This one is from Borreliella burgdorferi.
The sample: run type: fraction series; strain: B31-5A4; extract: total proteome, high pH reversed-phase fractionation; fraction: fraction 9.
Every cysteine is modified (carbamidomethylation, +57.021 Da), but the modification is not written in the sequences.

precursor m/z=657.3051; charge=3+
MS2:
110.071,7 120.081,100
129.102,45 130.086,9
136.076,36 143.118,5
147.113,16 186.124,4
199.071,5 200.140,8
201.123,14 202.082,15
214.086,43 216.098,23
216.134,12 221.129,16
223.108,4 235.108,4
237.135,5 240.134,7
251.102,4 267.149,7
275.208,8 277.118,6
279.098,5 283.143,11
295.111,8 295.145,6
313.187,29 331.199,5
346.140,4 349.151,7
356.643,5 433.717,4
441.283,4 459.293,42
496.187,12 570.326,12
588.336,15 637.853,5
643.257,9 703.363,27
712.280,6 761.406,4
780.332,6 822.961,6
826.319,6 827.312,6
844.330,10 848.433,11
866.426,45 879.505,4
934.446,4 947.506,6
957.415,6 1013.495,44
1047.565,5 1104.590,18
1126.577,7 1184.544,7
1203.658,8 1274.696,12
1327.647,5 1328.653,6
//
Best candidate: FM(+15.99)SNFSNIFYDEPSKK [0.99]
Modified residues: oxidation on M2; Molecular formula: C90H128N20O28S; Theoretical neutral mass: 1968.8928 Da; Explained intensity: 68%; Bonds covered: 11 of 15; Measured neutral mass: 1968.893 Da
Ion assignments: 120.081 imm F, 129.102 y1-H2O+, 130.086 y1-NH3+, 136.076 imm Y, 147.113 y1+, 202.082 int SN, 216.134 int SK, 235.108 int FS, 251.102 int YD-CO, 275.208 y2+, 279.098 int YD, 295.111 b2+, 313.187 int PSK, 349.151 int SNF, 433.717 y7++, 441.283 y4-H2O+, 459.293 y4+, 496.187 b4+, 570.326 y5-H2O+, 588.336 y5+, 643.257 b5+, 703.363 y6+, 712.280 b6-H2O+, 780.332 b7-CH4SO+, 826.319 b7-H2O+, 827.312 b7-NH3+, 844.330 b7+, 866.426 y7+, 957.415 b8+, 1013.495 y8+, 1126.577 y9+, 1327.647 y11+, 1328.653 y11+ isotope